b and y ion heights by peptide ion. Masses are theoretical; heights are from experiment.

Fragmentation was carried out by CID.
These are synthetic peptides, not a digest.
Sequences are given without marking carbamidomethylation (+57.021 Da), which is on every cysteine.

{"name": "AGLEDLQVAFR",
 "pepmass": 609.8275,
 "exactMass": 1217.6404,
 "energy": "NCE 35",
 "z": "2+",
 "mz": [175.119, 242.150, 322.187, 371.193, 393.224, 486.219, 489.256, 492.293, 545.798, 574.309, 599.304, 620.352, 727.362, 733.436, 826.430, 848.462, 897.468, 977.505, 1044.536, 1090.589],
 "ab": [5.0, 11.0, 76.0, 15.0, 100.0, 20.0, 5.0, 80.0, 35.0, 6.0, 31.0, 85.0, 34.0, 43.0, 54.0, 85.0, 55.0, 49.0, 20.0, 1.0],
 "ann": ["y_1", "b_3", "y_2", "b_4", "y_3", "b_5", "y_8++", "y_4", "y_9++", "y_10++", "b_6", "y_5", "b_7", "y_6", "b_8", "y_7", "b_9", "y_8", "b_10", "y_9"]}

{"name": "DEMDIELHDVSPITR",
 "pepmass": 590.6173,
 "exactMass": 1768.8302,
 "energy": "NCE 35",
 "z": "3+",
 "mz": [243.655, 245.077, 287.171, 376.117, 389.251, 462.749, 486.303, 491.144, 492.211, 519.291, 549.724, 573.336, 583.812, 599.258, 604.228, 640.354, 642.774, 697.867, 733.271, 763.388, 787.431, 1098.441],
 "ab": [2.0, 13.0, 3.0, 2.0, 1.0, 3.0, 9.0, 3.0, 2.0, 4.0, 2.0, 22.0, 5.0, 2.0, 2.0, 13.0, 8.0, 37.0, 1.0, 100.0, 1.0, 1.0],
 "ann": ["y_4++", "b_2", "y_5++", "b_3", "y_3", "y_8++", "y_4", "b_4", "b_8++", "y_9++", "b_9++", "y_5", "y_10++", "b_10++", "b_5", "y_11++", "b_11++", "y_12++", "b_6", "y_13++", "y_7", "b_9"]}

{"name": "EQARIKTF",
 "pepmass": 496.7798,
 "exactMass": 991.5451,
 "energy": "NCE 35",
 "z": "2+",
 "mz": [166.086, 258.108, 267.134, 329.146, 332.711, 363.716, 368.229, 395.229, 414.240, 432.259, 485.247, 508.313, 598.331, 664.414, 726.426, 735.451, 827.473],
 "ab": [16.7, 2.4, 54.8, 4.8, 1.2, 3.6, 4.8, 11.9, 100.0, 19.0, 9.5, 2.4, 10.7, 2.4, 89.3, 20.2, 2.4],
 "ann": ["y_1", "b_2", "y_2", "b_3", "y_5++", "b_6++", "y_6++", "y_3", "b_7++", "y_7++", "b_4", "y_4", "b_5", "y_5", "b_6", "y_6", "b_7"]}

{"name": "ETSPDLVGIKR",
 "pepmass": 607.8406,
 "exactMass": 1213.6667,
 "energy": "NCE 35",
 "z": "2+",
 "mz": [303.214, 343.240, 449.279, 473.319, 492.795, 543.319, 572.388, 685.472, 800.499, 897.552, 984.584],
 "ab": [10.5, 10.5, 89.5, 68.4, 100.0, 42.1, 31.6, 42.1, 5.3, 52.6, 15.8],
 "ann": ["y_2", "y_6++", "y_8++", "y_4", "y_9++", "y_10++", "y_5", "y_6", "y_7", "y_8", "y_9"]}

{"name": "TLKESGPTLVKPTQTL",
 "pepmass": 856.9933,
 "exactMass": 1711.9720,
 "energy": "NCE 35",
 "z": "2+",
 "mz": [343.234, 361.208, 450.282, 462.256, 472.277, 513.795, 549.332, 559.309, 616.330, 621.359, 626.369, 676.893, 685.880, 687.404, 713.383, 740.922, 749.927, 786.472, 791.446, 806.469, 814.430, 899.556, 927.515, 1000.604, 1026.583, 1097.656, 1154.678, 1241.710, 1251.731, 1352.778, 1370.753, 1480.837, 1498.848],
 "ab": [8.0, 2.0, 2.0, 2.0, 24.0, 1.0, 2.0, 61.0, 14.0, 1.0, 2.0, 3.0, 5.0, 97.0, 13.0, 38.0, 100.0, 34.0, 30.0, 6.0, 10.0, 13.0, 23.0, 3.0, 75.0, 39.0, 97.0, 43.0, 1.0, 12.0, 27.0, 2.0, 3.0],
 "ann": ["b_3", "y_3", "y_8++", "y_4", "b_4", "b_10++", "y_10++", "y_5", "b_6", "y_12++", "b_12++", "b_13++", "y_13++", "y_6", "b_7", "b_14++", "y_14++", "y_7", "b_15++", "y_15++", "b_8", "y_8", "b_9", "y_9", "b_10", "y_10", "y_11", "y_12", "b_12", "b_13", "y_13", "b_14", "y_14"]}

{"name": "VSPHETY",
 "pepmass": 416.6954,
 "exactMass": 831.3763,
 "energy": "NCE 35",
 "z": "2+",
 "mz": [182.081, 187.108, 283.129, 323.645, 326.158, 367.161, 549.230, 550.262, 646.283, 651.310, 733.315],
 "ab": [16.0, 37.0, 4.0, 8.0, 3.0, 3.0, 3.0, 3.0, 100.0, 18.0, 15.0],
 "ann": ["y_1", "b_2", "y_2", "y_5++", "b_6++", "y_6++", "y_4", "b_5", "y_5", "b_6", "y_6"]}

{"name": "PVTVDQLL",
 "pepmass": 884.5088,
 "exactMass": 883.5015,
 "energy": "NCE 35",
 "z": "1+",
 "mz": [298.176, 373.245, 397.245, 488.271, 512.271, 587.340, 640.330, 688.388, 753.414],
 "ab": [5.0, 1.0, 10.0, 3.0, 46.0, 6.0, 35.0, 9.0, 100.0],
 "ann": ["b_3", "y_3", "b_4", "y_4", "b_5", "y_5", "b_6", "y_6", "b_7"]}

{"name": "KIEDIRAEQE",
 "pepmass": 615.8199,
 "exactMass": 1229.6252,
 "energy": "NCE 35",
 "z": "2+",
 "mz": [242.186, 300.174, 371.229, 373.196, 413.743, 430.709, 486.256, 542.293, 551.772, 599.340, 632.300, 745.384, 860.411, 989.453, 1102.537],
 "ab": [5.0, 1.0, 9.0, 3.0, 2.0, 2.0, 33.0, 3.0, 5.0, 27.0, 66.0, 60.0, 45.0, 100.0, 60.0],
 "ann": ["b_2", "b_5++", "b_3", "y_6++", "b_7++", "y_7++", "b_4", "b_9++", "y_9++", "b_5", "y_5", "y_6", "y_7", "y_8", "y_9"]}

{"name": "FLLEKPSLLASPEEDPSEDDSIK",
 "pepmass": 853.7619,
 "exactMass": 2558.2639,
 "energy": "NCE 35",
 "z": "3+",
 "mz": [261.160, 347.229, 374.244, 445.709, 462.256, 503.286, 521.321, 556.839, 577.283, 600.355, 631.381, 632.265, 680.791, 706.325, 713.403, 724.307, 759.826, 777.924, 793.357, 815.466, 816.368, 835.438, 890.410, 928.550, 964.952, 992.002, 1005.437, 1029.000, 1041.634, 1049.515, 1093.521, 1107.028, 1112.671, 1134.480, 1150.063, 1199.703, 1207.086, 1263.522, 1360.575, 1447.607, 1669.868],
 "ab": [2.0, 1.0, 2.0, 4.0, 1.0, 5.0, 2.0, 3.0, 5.0, 11.0, 5.0, 1.0, 100.0, 2.0, 5.0, 35.0, 4.0, 11.0, 4.0, 1.0, 4.0, 29.0, 33.0, 7.0, 5.0, 2.0, 16.0, 3.0, 9.0, 2.0, 3.0, 2.0, 18.0, 8.0, 13.0, 42.0, 4.0, 5.0, 25.0, 5.0, 2.0],
 "ann": ["b_2", "y_3", "b_3", "y_8++", "y_4", "b_4", "b_9++", "b_10++", "y_5", "b_11++", "b_5", "y_11++", "y_12++", "y_6", "b_13++", "y_13++", "y_14++", "b_14++", "y_7", "b_7", "y_15++", "b_15++", "y_8", "b_8", "y_18++", "b_18++", "y_9", "y_19++", "b_9", "b_19++", "y_20++", "b_20++", "b_10", "y_10", "y_21++", "b_11", "b_22++", "y_11", "y_12", "y_13", "b_15"]}

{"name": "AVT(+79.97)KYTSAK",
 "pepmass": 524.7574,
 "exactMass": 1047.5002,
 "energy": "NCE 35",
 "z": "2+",
 "mz": [171.113, 203.618, 218.150, 305.182, 349.198, 352.127, 372.670, 406.230, 416.186, 439.705, 451.705, 480.222, 489.239, 569.293, 643.285, 697.388, 744.333, 831.365, 878.402, 902.402],
 "ab": [11.0, 1.0, 10.0, 30.0, 2.0, 37.0, 5.0, 50.0, 3.0, 28.0, 6.0, 23.0, 7.0, 100.0, 27.0, 81.0, 13.0, 5.0, 24.0, 21.0],
 "ann": ["b_2", "y_4++", "y_2", "y_3", "y_6++", "b_3", "b_6++", "y_4", "b_7++", "y_7++", "b_8++", "b_4", "y_8++", "y_5", "b_5", "y_6", "b_6", "b_7", "y_7", "b_8"]}